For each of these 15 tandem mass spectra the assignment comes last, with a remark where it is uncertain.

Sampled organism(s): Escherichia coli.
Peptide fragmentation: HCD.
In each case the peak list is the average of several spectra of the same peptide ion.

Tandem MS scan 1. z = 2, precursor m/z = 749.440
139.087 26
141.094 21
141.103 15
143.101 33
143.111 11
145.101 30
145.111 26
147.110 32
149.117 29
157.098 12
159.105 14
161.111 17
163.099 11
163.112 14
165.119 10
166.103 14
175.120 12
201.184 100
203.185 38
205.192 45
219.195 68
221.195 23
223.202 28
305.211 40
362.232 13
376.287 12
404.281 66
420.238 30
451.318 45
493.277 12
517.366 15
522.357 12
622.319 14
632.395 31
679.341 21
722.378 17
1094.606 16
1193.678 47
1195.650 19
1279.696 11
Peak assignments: y1 = 451.318; y7 = 1094.606; b1 = 404.281; b2 = 517.366; b3 = 632.395; a1 = 376.287; whole tag = 305.211
Leading candidate: (+304.21)-VLDEGTQK(+304.21)
Assignment confidence: 0.99
Other candidates: n/a
Source protein: Thymidylate synthase (thyA, P0A884) | Taxon: Escherichia coli

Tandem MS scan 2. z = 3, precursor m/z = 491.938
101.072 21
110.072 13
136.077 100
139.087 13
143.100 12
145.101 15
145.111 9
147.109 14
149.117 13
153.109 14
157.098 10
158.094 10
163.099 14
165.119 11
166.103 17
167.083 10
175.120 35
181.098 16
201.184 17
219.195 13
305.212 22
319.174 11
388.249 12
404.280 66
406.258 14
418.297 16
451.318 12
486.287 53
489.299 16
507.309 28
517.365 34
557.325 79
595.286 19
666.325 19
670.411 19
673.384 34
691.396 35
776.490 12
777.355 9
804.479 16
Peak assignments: y1 = 175.120; y5 = 595.286; y6 = 666.325; b1 = 404.280; b2 = 517.365; y1-NH3 = 158.094; y7-NH3 = 777.355; Q immonium = 101.072; Y immonium = 136.077; whole tag = 305.212
Leading candidate: (+304.21)-VIYQAGFTDR
Assignment confidence: 0.99
Other candidates: n/a
Source protein: G/U mismatch-specific DNA glycosylase (mug, P0A9H1) | Taxon: Escherichia coli

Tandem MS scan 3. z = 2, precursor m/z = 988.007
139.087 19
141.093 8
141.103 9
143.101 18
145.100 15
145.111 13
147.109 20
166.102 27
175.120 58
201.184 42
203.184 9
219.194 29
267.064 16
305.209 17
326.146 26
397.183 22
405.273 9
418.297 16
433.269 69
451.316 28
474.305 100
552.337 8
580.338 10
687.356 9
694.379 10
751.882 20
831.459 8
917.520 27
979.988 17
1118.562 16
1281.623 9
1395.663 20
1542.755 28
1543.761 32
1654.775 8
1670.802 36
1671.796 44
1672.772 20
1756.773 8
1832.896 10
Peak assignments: y1 = 175.120; y4 = 474.305; y7 = 831.459; y10 = 1118.562; y11 = 1281.623; y12 = 1395.663; y13 = 1542.755; b1 = 433.269; b2 = 580.338; b3 = 694.379; b12-NH3 = 1670.802; a1 = 405.273; a2 = 552.337; whole tag = 305.209; y13 13C = 1543.761; b12-NH3 13C = 1671.796
Leading candidate: (+304.21)-QFNYSAEELDSVIR
Assignment confidence: 0.99
Other candidates: n/a
Source protein: Glutamate synthase [NADPH] large chain (gltB, P09831) | Taxon: Escherichia coli

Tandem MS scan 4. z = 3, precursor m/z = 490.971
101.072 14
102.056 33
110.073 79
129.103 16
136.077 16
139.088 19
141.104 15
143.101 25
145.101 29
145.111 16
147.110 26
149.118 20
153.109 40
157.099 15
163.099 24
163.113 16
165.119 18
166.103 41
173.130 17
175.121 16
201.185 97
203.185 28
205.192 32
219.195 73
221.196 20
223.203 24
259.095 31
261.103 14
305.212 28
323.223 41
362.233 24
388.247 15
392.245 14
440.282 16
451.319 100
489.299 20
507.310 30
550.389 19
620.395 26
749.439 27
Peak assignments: y1 = 451.319; y2 = 550.389; b2 = 507.310; b3 = 620.395; b4 = 749.439; b2-H2O = 489.299; E immonium = 102.056; whole tag = 305.212
Leading candidate: (+304.21)-TTLEATVK(+304.21)
Assignment confidence: 0.99
Other candidates: n/a
Source protein: Glutamate synthase [NADPH] large chain (gltB, P09831) | Taxon: Escherichia coli

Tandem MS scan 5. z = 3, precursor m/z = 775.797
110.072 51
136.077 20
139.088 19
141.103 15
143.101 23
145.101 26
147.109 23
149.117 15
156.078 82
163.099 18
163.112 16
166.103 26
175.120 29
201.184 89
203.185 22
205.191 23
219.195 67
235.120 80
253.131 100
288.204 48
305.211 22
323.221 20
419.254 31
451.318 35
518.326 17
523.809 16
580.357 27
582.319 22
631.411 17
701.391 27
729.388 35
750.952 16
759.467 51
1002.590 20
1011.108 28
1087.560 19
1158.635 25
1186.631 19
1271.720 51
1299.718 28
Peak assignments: y1 = 451.318; y2 = 580.357; b10 2+ = 759.467; b6-NH3 2+ = 523.809; b10-NH3 2+ = 750.952; Y immonium = 136.077; whole tag = 305.211
Leading candidate: (+304.21)-RRPYSVILLDEVEK(+304.21)
Assignment confidence: 0.60
Other candidates: n/a

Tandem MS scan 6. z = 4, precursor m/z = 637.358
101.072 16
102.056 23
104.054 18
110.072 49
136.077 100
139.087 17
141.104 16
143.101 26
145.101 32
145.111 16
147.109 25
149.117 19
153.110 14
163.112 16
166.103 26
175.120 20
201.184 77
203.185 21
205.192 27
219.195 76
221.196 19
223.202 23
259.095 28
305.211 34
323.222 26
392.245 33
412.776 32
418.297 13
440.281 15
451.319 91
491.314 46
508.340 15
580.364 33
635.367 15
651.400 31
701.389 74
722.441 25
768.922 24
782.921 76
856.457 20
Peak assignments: y1 = 451.319; y2 = 580.364; y3 = 651.400; y4 = 722.441; b1 = 392.245; b2 2+ = 412.776; b7 2+ = 701.389; b8 2+ = 782.921; b9 2+ = 856.457; E immonium = 102.056; M immonium = 104.054; Y immonium = 136.077; whole tag = 305.211
Leading candidate: (+304.21)-SK(+304.21)PFSDMYFLAAEK(+304.21)
Assignment confidence: 0.99
Other candidates: n/a
Source protein: 5-amino-6-(5-phospho-D-ribitylamino)uracil phosphatase YigB (yigB, P0ADP0) | Taxon: Escherichia coli

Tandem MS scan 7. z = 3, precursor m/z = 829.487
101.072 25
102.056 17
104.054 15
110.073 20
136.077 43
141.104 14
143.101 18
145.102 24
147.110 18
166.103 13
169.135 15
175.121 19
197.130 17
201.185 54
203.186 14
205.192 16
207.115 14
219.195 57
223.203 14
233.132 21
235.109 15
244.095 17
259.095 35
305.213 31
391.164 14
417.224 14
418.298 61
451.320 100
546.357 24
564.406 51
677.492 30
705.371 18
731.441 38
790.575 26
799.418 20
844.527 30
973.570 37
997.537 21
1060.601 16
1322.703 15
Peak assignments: y1 = 451.320; y2 = 564.406; y3 = 677.492; y4 = 790.575; b1 = 418.298; b2 = 546.357; b4 = 731.441; b5 = 844.527; b6 = 973.570; b7 = 1060.601; b9 = 1322.703; int SF-CO = 207.115; int SF = 235.109; int DQ = 244.095; int FDQ = 391.164; Q immonium = 101.072; E immonium = 102.056; whole tag = 305.213
Leading candidate: (+304.21)-LQGQIESFDQFVILLK(+304.21)
Assignment confidence: 0.99
Other candidates: n/a
Source protein: RNA-binding protein Hfq (hfq, P0A6X3) | Taxon: Escherichia coli

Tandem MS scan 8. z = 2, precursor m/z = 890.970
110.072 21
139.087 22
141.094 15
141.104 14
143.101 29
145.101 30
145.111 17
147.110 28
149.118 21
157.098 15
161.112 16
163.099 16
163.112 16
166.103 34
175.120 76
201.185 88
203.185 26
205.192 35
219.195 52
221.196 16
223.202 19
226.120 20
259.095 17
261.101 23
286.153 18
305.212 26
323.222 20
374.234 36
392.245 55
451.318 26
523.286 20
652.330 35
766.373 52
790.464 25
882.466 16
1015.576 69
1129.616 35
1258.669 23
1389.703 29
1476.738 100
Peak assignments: y1 = 175.120; y7 = 790.464; y9 = 1015.576; y10 = 1129.616; y11 = 1258.669; y12 = 1389.703; b1 = 392.245; b2 = 523.286; b3 = 652.330; b4 = 766.373; y2-NH3 = 286.153; precursor-NH3 2+ = 882.466; whole tag = 305.212
Leading candidate: (+304.21)-SMENPQGFGLLQR
Assignment confidence: 0.99
Other candidates: n/a
Source protein: Glucans biosynthesis protein G (mdoG, P33136) | Taxon: Escherichia coli

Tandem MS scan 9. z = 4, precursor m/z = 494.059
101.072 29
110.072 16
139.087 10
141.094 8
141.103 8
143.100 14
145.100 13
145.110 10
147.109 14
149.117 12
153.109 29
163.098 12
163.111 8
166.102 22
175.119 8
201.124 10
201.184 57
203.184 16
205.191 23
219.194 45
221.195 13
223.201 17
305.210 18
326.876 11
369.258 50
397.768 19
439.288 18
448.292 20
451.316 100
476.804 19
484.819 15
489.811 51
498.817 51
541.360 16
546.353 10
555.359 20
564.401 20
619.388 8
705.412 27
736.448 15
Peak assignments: y1 = 451.316; y2 = 564.401; y4 = 736.448; b1 2+ = 369.258; b2 2+ = 397.768; b3 2+ = 448.292; b4 2+ = 498.817; b5 2+ = 555.359; b6 2+ = 619.388; b8 2+ = 705.412; b3-H2O 2+ = 439.288; b5-H2O 2+ = 546.353; Q immonium = 101.072; whole tag = 305.210
Leading candidate: (+304.21)-K(+304.21)GTTLQGDLK(+304.21)
Assignment confidence: 0.99
Other candidates: n/a
Source protein: Superoxide dismutase [Mn] (sodA, P00448) | Taxon: Escherichia coli

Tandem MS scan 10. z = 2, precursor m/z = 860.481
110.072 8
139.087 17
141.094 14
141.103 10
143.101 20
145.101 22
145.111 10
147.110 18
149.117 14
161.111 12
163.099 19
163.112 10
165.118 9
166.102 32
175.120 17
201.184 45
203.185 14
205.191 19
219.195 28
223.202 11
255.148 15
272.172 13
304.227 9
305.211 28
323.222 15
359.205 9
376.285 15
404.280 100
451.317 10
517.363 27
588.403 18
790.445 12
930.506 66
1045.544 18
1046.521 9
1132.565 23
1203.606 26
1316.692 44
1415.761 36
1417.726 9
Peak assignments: y1 = 175.120; y2 = 272.172; y3 = 359.205; y9 = 930.506; y10 = 1045.544; y11 = 1132.565; y12 = 1203.606; y13 = 1316.692; b1 = 404.280; b2 = 517.363; b3 = 588.403; y2-NH3 = 255.148; a1 = 376.285; whole tag = 305.211
Leading candidate: (+304.21)-VLASN(+0.98)GSQVTVSPR
Assignment confidence: 0.99
Other candidates: n/a
Source protein: Outer membrane lipoprotein SlyB (slyB, P0A905) | Taxon: Escherichia coli

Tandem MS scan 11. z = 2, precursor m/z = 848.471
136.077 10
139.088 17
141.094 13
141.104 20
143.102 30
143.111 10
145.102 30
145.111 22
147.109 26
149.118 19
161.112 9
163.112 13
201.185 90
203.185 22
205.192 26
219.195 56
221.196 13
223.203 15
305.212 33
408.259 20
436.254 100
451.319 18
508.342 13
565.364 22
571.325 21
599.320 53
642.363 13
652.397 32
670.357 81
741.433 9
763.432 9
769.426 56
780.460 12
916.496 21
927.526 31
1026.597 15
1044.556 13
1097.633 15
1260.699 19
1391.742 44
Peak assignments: y1 = 451.319; y2 = 508.342; y3 = 565.364; y4 = 652.397; y5 = 780.460; y6 = 927.526; y7 = 1026.597; y8 = 1097.633; y9 = 1260.699; b1 = 436.254; b2 = 599.320; b3 = 670.357; b4 = 769.426; b5 = 916.496; b6 = 1044.556; y5-NH3 = 763.432; a1 = 408.259; a2 = 571.325; a3 = 642.363; a4 = 741.433; Y immonium = 136.077; whole tag = 305.212
Leading candidate: (+304.21)-MYAVFQSGGK(+304.21)
Assignment confidence: 0.99
Other candidates: n/a
Source protein: Large ribosomal subunit protein bL21 (rplU, P0AG48) | Taxon: Escherichia coli

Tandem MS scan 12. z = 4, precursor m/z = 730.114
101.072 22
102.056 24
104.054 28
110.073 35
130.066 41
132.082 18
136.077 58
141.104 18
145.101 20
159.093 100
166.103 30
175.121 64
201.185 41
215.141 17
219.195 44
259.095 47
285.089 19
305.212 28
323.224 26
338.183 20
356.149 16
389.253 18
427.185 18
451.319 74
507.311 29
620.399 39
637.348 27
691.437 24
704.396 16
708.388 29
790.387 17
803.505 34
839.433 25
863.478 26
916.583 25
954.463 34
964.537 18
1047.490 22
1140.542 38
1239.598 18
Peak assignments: y1 = 175.121; y2 = 338.183; y4 = 637.348; y5 = 708.388; y6 = 839.433; y7 = 954.463; y8 = 1140.542; y9 = 1239.598; b2 = 507.311; b3 = 620.399; b4 = 691.437; b6 = 863.478; b7 = 964.537; int TL = 215.141; M immonium = 104.054; Y immonium = 136.077; W immonium = 159.093; whole tag = 305.212
Leading candidate: (+304.21)-TTLAGDTLDNSN(+0.98)GIVWDMAWLYR
Assignment confidence: 0.80
Other candidates: (+304.21)-TTLAGDTLDN(+0.98)SNGIVWDMAWLYR 0.15
Source protein: MltA-interacting protein (mipA, P0A908) | Taxon: Escherichia coli

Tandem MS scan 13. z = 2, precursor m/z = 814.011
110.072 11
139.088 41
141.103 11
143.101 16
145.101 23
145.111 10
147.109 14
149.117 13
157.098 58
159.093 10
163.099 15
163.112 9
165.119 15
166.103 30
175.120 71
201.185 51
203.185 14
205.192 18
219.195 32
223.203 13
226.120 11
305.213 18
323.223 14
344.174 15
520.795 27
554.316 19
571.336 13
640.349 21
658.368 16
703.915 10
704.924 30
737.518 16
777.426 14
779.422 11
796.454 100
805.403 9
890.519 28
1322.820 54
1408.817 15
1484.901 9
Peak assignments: y1 = 175.120; y7 = 777.426; y8 = 890.519; b1 = 737.518; whole tag = 305.213
Leading candidate: (+304.21)-K(+304.21)LGPVYSVR
Assignment confidence: 0.90
Other candidates: n/a
Source protein: Uncharacterized protein YggE (yggE, P0ADS6) | Taxon: Escherichia coli

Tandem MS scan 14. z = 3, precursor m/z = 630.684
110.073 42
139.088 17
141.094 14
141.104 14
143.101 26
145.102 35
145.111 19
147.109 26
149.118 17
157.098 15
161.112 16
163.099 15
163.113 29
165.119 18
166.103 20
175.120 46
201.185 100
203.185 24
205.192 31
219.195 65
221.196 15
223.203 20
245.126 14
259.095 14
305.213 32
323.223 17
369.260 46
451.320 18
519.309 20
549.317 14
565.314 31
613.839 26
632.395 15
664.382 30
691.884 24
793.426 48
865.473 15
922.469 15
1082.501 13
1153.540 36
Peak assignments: y1 = 175.120; y5 = 565.314; y6 = 664.382; y7 = 793.426; y8 = 922.469; y9 = 1082.501; y10 = 1153.540; b1 2+ = 369.260; b4 2+ = 549.317; b5 2+ = 613.839; b7 2+ = 691.884; y2-NH3 = 245.126; whole tag = 305.213
Leading candidate: (+304.21)-K(+304.21)AC(+57.02)EEVGFVSR
Assignment confidence: 0.99
Other candidates: n/a
Source protein: Bifunctional protein FolD (folD, P24186) | Taxon: Escherichia coli

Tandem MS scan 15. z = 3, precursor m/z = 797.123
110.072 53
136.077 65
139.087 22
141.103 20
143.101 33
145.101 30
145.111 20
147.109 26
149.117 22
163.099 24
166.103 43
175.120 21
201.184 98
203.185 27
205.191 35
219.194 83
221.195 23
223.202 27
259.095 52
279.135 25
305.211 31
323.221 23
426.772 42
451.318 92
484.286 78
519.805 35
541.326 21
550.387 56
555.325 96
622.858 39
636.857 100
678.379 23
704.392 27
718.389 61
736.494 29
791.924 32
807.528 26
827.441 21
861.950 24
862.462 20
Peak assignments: y1 = 451.318; y2 = 550.387; y4 = 736.494; y5 = 807.528; b2 2+ = 426.772; b3 2+ = 484.286; b4 2+ = 519.805; b5 2+ = 555.325; b6 2+ = 636.857; b7 2+ = 718.389; b8 2+ = 791.924; b9 2+ = 827.441; b10-H2O 2+ = 861.950; Y immonium = 136.077; whole tag = 305.211; b10-H2O 2+ 13C = 862.462
Leading candidate: (+304.21)-K(+304.21)DDAAYYFASVVK(+304.21)
Assignment confidence: 0.99
Other candidates: n/a
Source protein: Cell division coordinator CpoB (cpoB, P45955) | Taxon: Escherichia coli